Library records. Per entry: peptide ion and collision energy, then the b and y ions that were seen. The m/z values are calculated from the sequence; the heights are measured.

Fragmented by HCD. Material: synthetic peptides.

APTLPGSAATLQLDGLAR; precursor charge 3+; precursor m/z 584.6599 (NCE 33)
169.097   11 b2
175.119   97 y1
246.156   10 y2
270.145   7 b3
359.240   12 y3
493.785   7 y9++
531.289   34 y5
537.303   5 b6
608.338   16 y12++
644.373   22 y6
695.372   5 b8
772.431   67 y7
980.541   6 b11
986.563   100 y9
1057.600   61 y10

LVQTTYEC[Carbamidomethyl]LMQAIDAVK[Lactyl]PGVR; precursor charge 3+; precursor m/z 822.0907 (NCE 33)
175.119   33 y1
213.160   23 b2
341.218   37 b3
428.262   83 y4
628.378   52 y5
727.446   42 y6
798.483   50 y7
913.510   100 y8
1026.594   29 y9
1097.631   32 y10

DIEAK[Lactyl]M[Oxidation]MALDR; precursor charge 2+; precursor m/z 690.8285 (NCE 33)
175.119   58 y1
229.118   100 b2
290.146   24 y2
358.161   32 b3
403.230   27 y3
429.198   10 b4
474.267   47 y4
476.733   17 y7++
605.308   53 y5
629.314   6 b5
752.343   63 y6
952.459   30 y7
1023.496   52 y8
1152.539   36 y9

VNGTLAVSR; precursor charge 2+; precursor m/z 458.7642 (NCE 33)
175.119   21 y1
214.119   19 b2
262.151   13 y2
271.140   5 b3
273.174   2 y5++
361.219   24 y3
372.188   1 b4
432.257   70 y4
545.341   69 y5
556.309   1 b6
646.388   19 y6
703.410   100 y7
817.453   59 y8

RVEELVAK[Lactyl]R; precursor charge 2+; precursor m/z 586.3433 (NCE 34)
175.119   100 y1
385.219   14 b3
514.262   9 b4
545.341   4 y4
627.346   12 b5
658.425   13 y5
726.414   17 b6
787.467   14 y6
797.452   25 b7
916.510   18 y7
997.568   19 b8
1015.578   25 y8

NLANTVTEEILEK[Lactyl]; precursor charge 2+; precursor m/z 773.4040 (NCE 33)
228.134   100 b2
299.171   47 b3
348.177   23 y2
413.214   3 b4
461.261   30 y3
514.262   4 b5
574.345   18 y4
703.387   14 y5
832.430   16 y6
933.478   62 y7
1032.546   31 y8
1133.594   21 y9
1247.637   43 y10
1318.674   41 y11

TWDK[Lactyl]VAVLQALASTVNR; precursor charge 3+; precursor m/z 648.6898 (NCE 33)
175.119   13 y1
288.134   11 b2
289.162   5 y2
387.195   5 b6++
388.230   12 y3
403.161   6 b3
436.729   11 b7++
489.278   14 y4
493.271   12 b8++
557.301   3 b9++
576.310   65 y5
592.819   4 b10++
603.277   11 b4
647.347   100 y6
702.346   14 b5
760.431   53 y7
773.383   36 b6
831.468   56 y8
872.451   40 b7
959.527   23 y9
985.535   8 b8
1072.611   7 y10
1184.631   6 b10
1242.716   2 y12